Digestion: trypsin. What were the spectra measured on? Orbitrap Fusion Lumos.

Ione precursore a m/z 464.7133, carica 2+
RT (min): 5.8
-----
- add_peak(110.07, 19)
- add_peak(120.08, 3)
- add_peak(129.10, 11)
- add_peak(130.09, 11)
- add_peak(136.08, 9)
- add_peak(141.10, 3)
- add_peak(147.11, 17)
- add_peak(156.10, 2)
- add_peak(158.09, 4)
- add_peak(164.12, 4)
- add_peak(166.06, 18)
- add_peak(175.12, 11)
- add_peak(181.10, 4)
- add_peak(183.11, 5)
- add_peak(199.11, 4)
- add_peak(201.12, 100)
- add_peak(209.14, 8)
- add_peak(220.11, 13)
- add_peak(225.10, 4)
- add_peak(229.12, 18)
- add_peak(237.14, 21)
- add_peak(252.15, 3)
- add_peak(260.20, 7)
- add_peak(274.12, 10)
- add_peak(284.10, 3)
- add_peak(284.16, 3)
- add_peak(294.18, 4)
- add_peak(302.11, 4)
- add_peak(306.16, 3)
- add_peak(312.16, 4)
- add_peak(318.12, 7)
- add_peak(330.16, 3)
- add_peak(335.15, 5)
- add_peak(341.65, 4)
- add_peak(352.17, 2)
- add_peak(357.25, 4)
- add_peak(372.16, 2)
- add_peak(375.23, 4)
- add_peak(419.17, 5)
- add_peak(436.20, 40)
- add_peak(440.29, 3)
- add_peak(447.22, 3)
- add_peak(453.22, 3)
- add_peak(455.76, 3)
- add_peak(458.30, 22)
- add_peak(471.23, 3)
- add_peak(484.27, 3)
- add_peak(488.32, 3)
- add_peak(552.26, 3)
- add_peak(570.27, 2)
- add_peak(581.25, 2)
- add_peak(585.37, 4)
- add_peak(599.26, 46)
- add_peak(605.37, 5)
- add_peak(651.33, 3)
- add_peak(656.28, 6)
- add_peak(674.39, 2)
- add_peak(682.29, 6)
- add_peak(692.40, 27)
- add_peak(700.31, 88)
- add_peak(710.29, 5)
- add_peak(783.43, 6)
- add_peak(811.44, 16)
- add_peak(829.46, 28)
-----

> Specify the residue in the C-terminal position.
Arginine, R.

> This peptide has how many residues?
Number of residues: 7.

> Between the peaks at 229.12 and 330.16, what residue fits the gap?
For a gap of 101.04, the match is threonine (T), with residue mass 101.05.

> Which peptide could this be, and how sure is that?
DLTYTC[Carbamidomethyl]R
Est. probability: 0.99

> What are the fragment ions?
- imm Y, 136.08
- y(1)-NH3, 158.09
- y(1), 175.12
- a(2), 201.12
- b(2), 229.12
- b(3)-H2O, 312.16
- y(2)-NH3, 318.12
- b(3), 330.16
- y(2), 335.15
- y(5)-H2O(2+), 341.65
- y(3)-NH3, 419.17
- y(3), 436.20
- y(4)-H2O, 581.25
- y(4), 599.26
- y(5)-H2O, 682.29
- y(5), 700.31

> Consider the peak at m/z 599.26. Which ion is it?
The annotation at m/z 599.26 is y(4), which stands for the last 4 residues (YTCR), charge 1+.

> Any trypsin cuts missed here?
The peptide contains none.

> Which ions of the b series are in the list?
b2 and b3.

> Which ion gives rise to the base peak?
The ion a(2) accounts for m/z 201.12: the first 2 residues (DL), charge 1+, minus CO.